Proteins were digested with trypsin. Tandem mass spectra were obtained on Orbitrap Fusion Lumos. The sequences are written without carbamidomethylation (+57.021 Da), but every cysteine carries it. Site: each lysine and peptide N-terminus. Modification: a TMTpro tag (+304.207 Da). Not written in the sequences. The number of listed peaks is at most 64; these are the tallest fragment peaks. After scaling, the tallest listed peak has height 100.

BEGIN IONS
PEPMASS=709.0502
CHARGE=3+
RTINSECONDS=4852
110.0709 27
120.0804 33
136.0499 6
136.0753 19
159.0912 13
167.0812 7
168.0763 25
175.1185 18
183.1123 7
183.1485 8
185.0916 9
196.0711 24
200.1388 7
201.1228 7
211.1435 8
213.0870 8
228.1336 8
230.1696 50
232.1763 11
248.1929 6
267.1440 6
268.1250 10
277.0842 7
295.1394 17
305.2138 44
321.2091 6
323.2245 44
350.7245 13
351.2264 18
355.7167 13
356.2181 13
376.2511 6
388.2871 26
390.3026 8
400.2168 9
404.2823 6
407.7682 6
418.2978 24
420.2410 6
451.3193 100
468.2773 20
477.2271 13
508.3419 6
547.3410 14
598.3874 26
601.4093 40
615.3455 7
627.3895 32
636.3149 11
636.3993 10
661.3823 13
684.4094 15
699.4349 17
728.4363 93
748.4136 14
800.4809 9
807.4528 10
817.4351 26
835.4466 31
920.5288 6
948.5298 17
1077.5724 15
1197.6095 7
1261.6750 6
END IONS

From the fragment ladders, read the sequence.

Since the precursor at m/z 709.0502 has charge 3+, its neutral mass is 2124.129 Da.

Series: y; read from: C-terminus; start: water plus a proton (19.018):
y1 451.3193: +432.3015 = K(+304.21)
y2 598.3874: +147.0681 = F
y3 699.4349: +101.0475 = T
y4 800.4809: +101.0460 = T
Last y ion to MH+: 1324.66 = an unread stretch

In the b series, reading runs from the N-terminus and begins at a proton (1.007):
b1 418.2978: +417.2905 = L/I with the terminal +304.21
b2 547.3410: +129.0432 = E
b3 661.3823: +114.0413 = N
b4 748.4136: +87.0313 = S
b5 835.4466: +87.0330 = S
b6 948.5298: +113.0832 = L/I
b7 1077.5724: +129.0426 = E

Between the cleavages of b 1077.5724 and y 800.4809, by the precursor mass: 248.09 = maybe M(+15.99) + T; order not shown

The steps fix LENSSLE[gap 248.09]TTFK, where a mass stands for residues that they leave open. L is written for L/I.

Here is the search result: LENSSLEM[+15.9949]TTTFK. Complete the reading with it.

Gap 248.09 -> M[+15.9949]T (248.083)
The whole peptide comes to 2124.127 Da, against 2124.129 measured.

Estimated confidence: 99%
Peak annotations: [(120.0804, "imm F"), (305.2138, "whole tag"), (390.3026, "a1+"), (418.2978, "b1+"), (451.3193, "y1+"), (547.3410, "b2+"), (598.3874, "y2+"), (661.3823, "b3+"), (699.4349, "y3+"), (748.4136, "b4+"), (800.4809, "y4+"), (807.4528, "a5+"), (817.4351, "b5-H2O+"), (835.4466, "b5+"), (948.5298, "b6+"), (1077.5724, "b7+")]